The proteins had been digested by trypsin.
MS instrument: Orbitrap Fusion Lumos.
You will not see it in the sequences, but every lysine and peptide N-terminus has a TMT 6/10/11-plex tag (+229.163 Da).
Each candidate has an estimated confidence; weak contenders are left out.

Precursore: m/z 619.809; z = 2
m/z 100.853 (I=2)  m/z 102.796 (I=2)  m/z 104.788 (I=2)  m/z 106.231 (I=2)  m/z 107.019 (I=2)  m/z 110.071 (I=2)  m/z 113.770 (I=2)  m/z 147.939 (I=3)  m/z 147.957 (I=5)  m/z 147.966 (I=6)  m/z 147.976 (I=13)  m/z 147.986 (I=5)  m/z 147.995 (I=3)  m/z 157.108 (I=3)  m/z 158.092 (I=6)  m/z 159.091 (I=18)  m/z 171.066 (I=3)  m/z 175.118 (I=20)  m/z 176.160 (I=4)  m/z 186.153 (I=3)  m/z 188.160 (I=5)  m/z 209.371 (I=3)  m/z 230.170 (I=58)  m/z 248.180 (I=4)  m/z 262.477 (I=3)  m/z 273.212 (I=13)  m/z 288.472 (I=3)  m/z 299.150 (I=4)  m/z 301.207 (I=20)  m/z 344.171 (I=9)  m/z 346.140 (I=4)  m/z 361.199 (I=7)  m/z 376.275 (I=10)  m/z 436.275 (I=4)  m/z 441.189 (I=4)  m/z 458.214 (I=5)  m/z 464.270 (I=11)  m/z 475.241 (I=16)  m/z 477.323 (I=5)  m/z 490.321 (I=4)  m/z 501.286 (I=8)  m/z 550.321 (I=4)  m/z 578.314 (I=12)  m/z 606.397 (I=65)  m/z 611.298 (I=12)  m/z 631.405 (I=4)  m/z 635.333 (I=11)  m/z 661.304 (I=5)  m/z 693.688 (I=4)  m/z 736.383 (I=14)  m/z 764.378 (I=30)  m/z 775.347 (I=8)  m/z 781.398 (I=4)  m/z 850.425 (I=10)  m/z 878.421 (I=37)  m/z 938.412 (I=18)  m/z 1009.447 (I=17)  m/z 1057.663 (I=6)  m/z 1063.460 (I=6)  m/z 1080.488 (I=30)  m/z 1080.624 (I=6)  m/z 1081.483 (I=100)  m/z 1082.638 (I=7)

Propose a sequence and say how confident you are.
1. AYNGENWR 0.99

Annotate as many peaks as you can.
175.118 -> y(1), 361.199 -> y(2), 475.241 -> y(3), 661.304 -> y(5), 775.347 -> y(6), 938.412 -> y(7), 301.207 -> b(1), 464.270 -> b(2), 578.314 -> b(3), 635.333 -> b(4), 764.378 -> b(5), 878.421 -> b(6), 157.108 -> y(1)-H2O, 158.092 -> y(1)-NH3, 344.171 -> y(2)-NH3, 458.214 -> y(3)-NH3, 273.212 -> a(1), 436.275 -> a(2), 550.321 -> a(3), 736.383 -> a(5), 850.425 -> a(6), 611.298 -> precursor-NH3++, 159.091 -> imm W, 230.170 -> cleaved tag

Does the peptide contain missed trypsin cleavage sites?
None.

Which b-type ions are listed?
b1, b2, b3, b4, b5 and b6.

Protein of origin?
Leprecan-like alpha-helical domain-containing protein (A0A8C0SA36), residues 328 to 335 (other genes whose proteins hold it: 3).